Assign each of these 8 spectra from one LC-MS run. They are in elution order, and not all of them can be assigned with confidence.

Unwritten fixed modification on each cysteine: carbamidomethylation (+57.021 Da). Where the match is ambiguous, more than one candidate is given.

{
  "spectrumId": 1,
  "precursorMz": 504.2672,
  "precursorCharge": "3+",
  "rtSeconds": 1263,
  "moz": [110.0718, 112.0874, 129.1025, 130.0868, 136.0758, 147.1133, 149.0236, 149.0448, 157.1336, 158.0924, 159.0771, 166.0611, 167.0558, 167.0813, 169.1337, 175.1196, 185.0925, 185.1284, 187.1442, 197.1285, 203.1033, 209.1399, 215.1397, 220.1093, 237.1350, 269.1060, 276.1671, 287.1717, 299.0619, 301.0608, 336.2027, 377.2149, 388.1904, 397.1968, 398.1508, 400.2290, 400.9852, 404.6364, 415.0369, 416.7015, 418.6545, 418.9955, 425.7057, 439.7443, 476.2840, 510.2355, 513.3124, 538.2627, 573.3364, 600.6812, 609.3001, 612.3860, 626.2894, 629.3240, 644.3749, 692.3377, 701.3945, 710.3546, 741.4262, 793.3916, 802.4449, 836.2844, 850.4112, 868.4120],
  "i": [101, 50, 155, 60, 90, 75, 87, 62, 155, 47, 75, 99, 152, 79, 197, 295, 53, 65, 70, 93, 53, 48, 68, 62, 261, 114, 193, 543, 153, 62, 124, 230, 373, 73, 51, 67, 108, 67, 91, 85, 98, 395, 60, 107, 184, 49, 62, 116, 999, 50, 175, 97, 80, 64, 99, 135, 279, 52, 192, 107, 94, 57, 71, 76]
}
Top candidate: TLN(deam)RM(ox)HEVLPGAR
Estimated confidence: possible
Next best: TLNRM(ox)HEVLPGAR at M+1 (unlikely)
Deamidation and a 13C precursor both add about 1 Da.
Explained peaks (best match):
175.1196  y1
741.4262  y7
439.7443  y8 2+
110.0718  immonium H
612.3860  y6
197.1285  b2-H2O
187.1442  a2
215.1397  b2
400.2290  y4
513.3124  y5
112.0874  immonium R-NH3
158.0924  y1-NH3

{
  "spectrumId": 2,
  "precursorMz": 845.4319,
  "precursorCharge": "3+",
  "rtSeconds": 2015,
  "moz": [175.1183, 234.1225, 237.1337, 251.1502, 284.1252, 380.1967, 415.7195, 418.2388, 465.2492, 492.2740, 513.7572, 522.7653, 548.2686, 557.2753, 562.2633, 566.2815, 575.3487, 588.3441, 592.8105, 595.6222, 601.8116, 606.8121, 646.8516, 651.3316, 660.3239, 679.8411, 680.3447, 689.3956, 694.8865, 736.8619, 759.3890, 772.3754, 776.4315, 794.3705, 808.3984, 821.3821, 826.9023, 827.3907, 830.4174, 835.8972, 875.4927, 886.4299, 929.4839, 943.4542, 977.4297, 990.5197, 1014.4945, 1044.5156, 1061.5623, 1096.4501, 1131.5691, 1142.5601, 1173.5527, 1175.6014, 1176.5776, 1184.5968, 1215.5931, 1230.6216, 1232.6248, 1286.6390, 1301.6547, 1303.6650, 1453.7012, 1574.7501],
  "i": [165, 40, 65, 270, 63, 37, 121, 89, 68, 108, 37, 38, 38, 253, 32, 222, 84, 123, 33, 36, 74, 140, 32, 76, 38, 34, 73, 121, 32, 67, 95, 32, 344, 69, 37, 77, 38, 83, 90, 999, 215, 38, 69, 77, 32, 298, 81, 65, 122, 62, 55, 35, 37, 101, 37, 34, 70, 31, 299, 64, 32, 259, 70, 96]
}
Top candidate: LHTGGGHVAVDSVAGNADVSTGIGSVR at M+1
Estimated confidence: confident
Explained peaks:
776.4315  y8
1232.6248  y13
990.5197  y10
251.1502  b2
1303.6650  y14
557.2753  b12-H2O 2+
566.2815  b12 2+
875.4927  y9
175.1183  y1
606.8121  b13-H2O 2+
588.3441  y6
1061.5623  y11
415.7195  b9 2+
689.3956  y7
1175.6014  y12
759.3890  b8
830.4174  b9
418.2388  y4
821.3821  b18-NH3 2+
651.3316  b14 2+
680.3447  b15 2+ 13C
1215.5931  y13-NH3
929.4839  b10
794.3705  y17-NH3 2+
465.2492  b10 2+
736.8619  b16 2+
1044.5156  b11
237.1337  internal HV
1286.6390  y14-NH3
1131.5691  b12
522.7653  b11 2+
660.3239  b7
380.1967  b8 2+
513.7572  b11-H2O 2+
679.8411  b15 2+
772.3754  b17 2+
1301.6547  b14
1230.6216  b13

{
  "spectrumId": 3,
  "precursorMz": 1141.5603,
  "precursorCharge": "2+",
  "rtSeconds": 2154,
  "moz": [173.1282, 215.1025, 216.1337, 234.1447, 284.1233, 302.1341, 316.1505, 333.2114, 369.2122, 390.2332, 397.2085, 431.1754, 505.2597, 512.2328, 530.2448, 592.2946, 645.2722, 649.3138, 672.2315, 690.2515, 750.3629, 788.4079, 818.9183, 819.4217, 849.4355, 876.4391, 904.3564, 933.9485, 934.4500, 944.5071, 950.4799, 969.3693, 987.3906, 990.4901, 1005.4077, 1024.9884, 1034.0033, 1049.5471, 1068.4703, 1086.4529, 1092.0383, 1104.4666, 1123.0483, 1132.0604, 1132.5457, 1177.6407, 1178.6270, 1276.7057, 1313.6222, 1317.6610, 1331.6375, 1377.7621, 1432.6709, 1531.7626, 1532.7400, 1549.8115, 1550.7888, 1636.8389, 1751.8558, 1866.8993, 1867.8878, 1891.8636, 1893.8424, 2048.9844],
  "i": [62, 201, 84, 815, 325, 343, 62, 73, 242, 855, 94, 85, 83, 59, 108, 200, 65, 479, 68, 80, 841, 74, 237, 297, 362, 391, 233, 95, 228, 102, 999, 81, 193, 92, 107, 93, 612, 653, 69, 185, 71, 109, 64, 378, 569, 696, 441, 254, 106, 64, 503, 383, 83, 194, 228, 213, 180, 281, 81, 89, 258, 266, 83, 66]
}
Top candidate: VDSIDDSGDTVKVTVTGSDGVSK at M+1
Estimated confidence: confident
Explained peaks:
950.4799  y10
390.2332  y4
750.3629  y8
234.1447  y2
1177.6407  y12
1049.5471  y11
1034.0033  y21 2+
1132.5457  parent-NH3 2+
1331.6375  b13
649.3138  y7
876.4391  y18 2+
1377.7621  y14
1132.0604  parent-H2O 2+
849.4355  y9
302.1341  b3
284.1233  b3-H2O
819.4217  y17 2+ 13C
1636.8389  y17
1891.8636  b19
1867.8878  y19 13C
1276.7057  y13
818.9183  y17 2+
904.3564  b9
934.4500  y19 2+ 13C
1549.8115  y16
215.1025  b2
592.2946  y6
1531.7626  b15
987.3906  b10-H2O
1086.4529  b11-H2O
1104.4666  b11
530.2448  b5
1005.4077  b10
1313.6222  b13-H2O
933.9485  y19 2+
397.2085  b4-H2O
1024.9884  y21-H2O 2+
990.4901  y20 2+
1866.8993  y19
431.1754  internal DSID
216.1337  y2-H2O
1432.6709  b14
505.2597  y5
1751.8558  y18
333.2114  y3
2048.9844  y21-H2O
645.2722  b6
316.1505  internal DSI
512.2328  b5-H2O

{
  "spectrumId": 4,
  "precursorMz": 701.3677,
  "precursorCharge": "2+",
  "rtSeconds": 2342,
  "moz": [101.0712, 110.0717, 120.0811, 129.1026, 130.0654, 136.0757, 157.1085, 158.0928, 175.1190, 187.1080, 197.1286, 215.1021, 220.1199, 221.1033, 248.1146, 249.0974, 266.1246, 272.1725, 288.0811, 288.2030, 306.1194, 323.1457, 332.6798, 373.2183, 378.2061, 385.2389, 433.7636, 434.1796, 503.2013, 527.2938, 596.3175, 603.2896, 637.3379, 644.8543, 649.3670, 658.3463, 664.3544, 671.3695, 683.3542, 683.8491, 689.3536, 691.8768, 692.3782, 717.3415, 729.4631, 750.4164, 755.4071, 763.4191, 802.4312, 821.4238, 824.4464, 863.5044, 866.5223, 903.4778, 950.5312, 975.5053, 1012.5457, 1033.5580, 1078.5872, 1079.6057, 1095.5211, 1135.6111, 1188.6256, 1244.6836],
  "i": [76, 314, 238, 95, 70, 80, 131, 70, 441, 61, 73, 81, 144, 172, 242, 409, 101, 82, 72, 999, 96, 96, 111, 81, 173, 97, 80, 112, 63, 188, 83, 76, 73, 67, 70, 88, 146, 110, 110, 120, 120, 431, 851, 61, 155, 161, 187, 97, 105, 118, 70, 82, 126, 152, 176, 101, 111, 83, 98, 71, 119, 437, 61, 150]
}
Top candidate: QHGQSLTFVDLR at M+1
Estimated confidence: confident
Explained peaks:
288.2030  y2
175.1190  y1
1135.6111  y10
249.0974  b2-NH3
110.0717  immonium H
248.1146  b2-H2O
120.0811  immonium F
950.5312  y8
750.4164  y6
157.1085  y1-H2O
1095.5211  b10-H2O
434.1796  b4-NH3
266.1246  b2
1078.5872  y9
306.1194  b3-NH3
323.1457  b3
863.5044  y7
215.1021  internal VD
101.0712  a1
158.0928  y1-NH3
649.3670  y5
187.1080  internal VD-CO

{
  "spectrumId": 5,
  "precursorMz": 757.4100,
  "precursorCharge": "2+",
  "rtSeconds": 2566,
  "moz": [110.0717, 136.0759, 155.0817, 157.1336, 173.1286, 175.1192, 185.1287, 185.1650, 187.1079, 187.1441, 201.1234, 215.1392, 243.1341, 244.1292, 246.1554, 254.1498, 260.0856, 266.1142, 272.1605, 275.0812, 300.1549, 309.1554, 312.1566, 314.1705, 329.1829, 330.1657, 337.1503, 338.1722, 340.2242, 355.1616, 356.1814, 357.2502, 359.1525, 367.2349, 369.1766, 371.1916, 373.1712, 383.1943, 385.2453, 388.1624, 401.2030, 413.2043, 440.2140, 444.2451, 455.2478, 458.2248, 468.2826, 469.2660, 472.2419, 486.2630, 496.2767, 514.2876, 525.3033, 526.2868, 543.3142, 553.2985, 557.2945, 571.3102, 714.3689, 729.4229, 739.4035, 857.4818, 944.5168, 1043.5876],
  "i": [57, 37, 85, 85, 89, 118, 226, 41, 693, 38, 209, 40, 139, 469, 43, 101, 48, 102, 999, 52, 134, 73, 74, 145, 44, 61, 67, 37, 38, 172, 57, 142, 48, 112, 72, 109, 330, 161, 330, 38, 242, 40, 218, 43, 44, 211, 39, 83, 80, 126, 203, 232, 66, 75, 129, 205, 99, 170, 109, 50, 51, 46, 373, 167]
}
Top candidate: AVTEGIPFTHTALR at M+1
Estimated confidence: unlikely
Explained peaks:
272.1605  b3
401.2030  b4
440.2140  b5-H2O
458.2248  b5
553.2985  b6-H2O
571.3102  b6
383.1943  b4-H2O
300.1549  internal EGI
543.3142  a6
175.1192  y1
254.1498  b3-H2O
312.1566  internal VTE-H2O
330.1657  internal VTE
110.0717  immonium H

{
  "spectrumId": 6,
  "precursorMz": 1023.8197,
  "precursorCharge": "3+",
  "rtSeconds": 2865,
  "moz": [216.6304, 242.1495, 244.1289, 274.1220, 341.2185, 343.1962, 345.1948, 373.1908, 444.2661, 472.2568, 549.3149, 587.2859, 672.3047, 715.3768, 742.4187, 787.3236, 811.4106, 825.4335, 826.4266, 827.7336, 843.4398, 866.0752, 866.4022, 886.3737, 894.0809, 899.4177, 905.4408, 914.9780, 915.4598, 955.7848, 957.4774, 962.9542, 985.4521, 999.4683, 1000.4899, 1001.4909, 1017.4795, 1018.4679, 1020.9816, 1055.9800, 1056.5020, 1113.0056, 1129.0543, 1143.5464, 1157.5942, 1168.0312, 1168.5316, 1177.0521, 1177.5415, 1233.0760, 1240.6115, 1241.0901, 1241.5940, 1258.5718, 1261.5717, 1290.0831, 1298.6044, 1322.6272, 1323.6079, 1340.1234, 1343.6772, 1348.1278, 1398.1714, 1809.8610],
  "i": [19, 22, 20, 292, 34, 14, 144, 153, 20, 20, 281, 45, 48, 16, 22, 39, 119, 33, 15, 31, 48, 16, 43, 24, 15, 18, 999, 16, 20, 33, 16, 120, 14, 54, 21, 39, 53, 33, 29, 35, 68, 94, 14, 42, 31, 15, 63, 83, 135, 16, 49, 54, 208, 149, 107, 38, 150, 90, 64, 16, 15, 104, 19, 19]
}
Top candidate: MAAVVDKQNADDPAYRPMAPDFDGVAFR at M+2
Estimated confidence: probable
Explained peaks:
905.4408  y16 2+
274.1220  b3
549.3149  y5
1241.5940  y22 2+ 13C
373.1908  b4
1298.6044  y23 2+
1258.5718  b12
345.1948  a4
962.9542  y17 2+
811.4106  y7
1348.1278  y24 2+
1113.0056  y20 2+
1322.6272  y12
1168.5316  y21-NH3 2+
1241.0901  y22 2+
1017.4795  parent-NH3 3+
843.4398  b8
587.2859  b6
1143.5464  b11
1290.0831  y23-NH3 2+
1055.9800  y19 2+
341.2185  internal AAVV
825.4335  b8-H2O
242.1495  internal AAV
444.2661  a5
244.1289  internal DK
472.2568  b5
1809.8610  y16
957.4774  b9
715.3768  b7
1168.0312  y21-H2O 2+
343.1962  internal VDK

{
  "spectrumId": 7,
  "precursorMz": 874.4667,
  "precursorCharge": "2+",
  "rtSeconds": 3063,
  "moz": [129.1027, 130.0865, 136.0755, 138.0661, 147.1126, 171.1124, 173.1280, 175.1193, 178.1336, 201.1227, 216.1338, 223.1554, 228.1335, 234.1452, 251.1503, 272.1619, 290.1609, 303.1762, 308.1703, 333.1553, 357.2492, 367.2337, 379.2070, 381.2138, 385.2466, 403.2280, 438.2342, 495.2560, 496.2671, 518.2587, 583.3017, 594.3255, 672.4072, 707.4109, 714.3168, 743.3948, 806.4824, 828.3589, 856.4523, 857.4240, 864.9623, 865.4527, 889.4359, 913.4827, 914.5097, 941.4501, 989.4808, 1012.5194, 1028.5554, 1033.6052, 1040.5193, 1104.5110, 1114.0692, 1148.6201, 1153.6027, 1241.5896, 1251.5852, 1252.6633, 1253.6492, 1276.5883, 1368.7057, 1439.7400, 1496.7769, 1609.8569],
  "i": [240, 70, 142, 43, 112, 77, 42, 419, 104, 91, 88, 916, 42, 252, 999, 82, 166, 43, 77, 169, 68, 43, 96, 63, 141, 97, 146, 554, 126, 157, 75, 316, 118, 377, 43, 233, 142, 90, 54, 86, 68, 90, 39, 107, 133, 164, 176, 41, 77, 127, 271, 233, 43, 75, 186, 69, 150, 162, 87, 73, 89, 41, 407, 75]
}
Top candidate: HLGAGYDNLVLVGGFSK at M+1
Estimated confidence: confident
Explained peaks:
251.1503  b2
223.1554  a2
495.2560  y5
1496.7769  y15
707.4109  y7
594.3255  y6
1040.5193  b10
234.1452  y2
129.1027  y1-H2O
1153.6027  b11
290.1609  b3-H2O
941.4501  b9
1252.6633  b12
438.2342  y4
136.0755  immonium Y
806.4824  y8
1033.6052  y10
147.1126  y1
379.2070  b4
865.4527  parent-NH3 2+
828.3589  b8
1368.7057  y13
216.1338  y2-H2O
171.1124  internal LG
308.1703  b3
1148.6201  y11
1609.8569  y16
130.0865  y1-NH3
864.9623  parent-H2O 2+
381.2138  y3
714.3168  b7
228.1335  internal NL
1439.7400  y14
1012.5194  a10

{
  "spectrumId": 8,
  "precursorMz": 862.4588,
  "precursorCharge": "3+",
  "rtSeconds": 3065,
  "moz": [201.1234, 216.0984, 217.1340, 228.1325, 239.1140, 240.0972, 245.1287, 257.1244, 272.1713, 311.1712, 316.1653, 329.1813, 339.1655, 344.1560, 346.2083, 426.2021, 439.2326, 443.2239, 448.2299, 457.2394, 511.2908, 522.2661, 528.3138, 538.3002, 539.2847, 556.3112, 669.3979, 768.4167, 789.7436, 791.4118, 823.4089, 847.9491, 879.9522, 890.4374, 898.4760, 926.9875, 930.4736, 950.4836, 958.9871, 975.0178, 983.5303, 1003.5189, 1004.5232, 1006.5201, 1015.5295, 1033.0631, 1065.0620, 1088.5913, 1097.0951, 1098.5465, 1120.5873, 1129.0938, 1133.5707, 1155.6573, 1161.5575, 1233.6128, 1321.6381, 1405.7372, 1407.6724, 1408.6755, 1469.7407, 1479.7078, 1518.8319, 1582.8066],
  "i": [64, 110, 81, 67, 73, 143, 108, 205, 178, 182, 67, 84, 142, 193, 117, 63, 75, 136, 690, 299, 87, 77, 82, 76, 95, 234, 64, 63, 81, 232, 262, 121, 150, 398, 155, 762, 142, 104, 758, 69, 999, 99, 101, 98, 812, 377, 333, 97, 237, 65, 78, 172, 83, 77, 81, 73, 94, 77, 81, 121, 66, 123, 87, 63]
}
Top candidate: LSQQVLGTLGTVARPSGM(ox)PIDAW(ox)R
Estimated confidence: possible
Explained peaks:
983.5303  y19-CH4SO 2+
1015.5295  y19 2+
926.9875  y18-CH4SO 2+
958.9871  y18 2+
448.2299  y3
1033.0631  y20-CH4SO 2+
1065.0620  y20 2+
457.2394  b4
823.4089  y15 2+
1097.0951  y21-CH4SO 2+
556.3112  b5
791.4118  y15-CH4SO 2+
257.1244  internal QQ
344.1560  internal SQQ
311.1712  b3-H2O
1129.0938  y21 2+
898.4760  b18-NH3 2+
879.9522  y16 2+
930.4736  y17 2+
443.2239  internal SQQV
847.9491  y16-CH4SO 2+
216.0984  internal SQ
1006.5201  y19-H2O 2+
539.2847  b5-NH3
329.1813  b3
528.3138  a5
1120.5873  y21-NH3 2+
538.3002  b5-H2O
439.2326  b4-H2O
228.1325  internal QV
1469.7407  y13-H2O
201.1234  b2
669.3979  b6

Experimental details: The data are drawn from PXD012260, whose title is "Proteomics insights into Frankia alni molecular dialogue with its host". The sample material stems from Frankia alni ACN14a. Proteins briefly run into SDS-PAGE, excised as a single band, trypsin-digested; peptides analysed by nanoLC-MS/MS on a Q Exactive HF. Experimental condition: strain: ACN14a. For digestion, trypsin was used.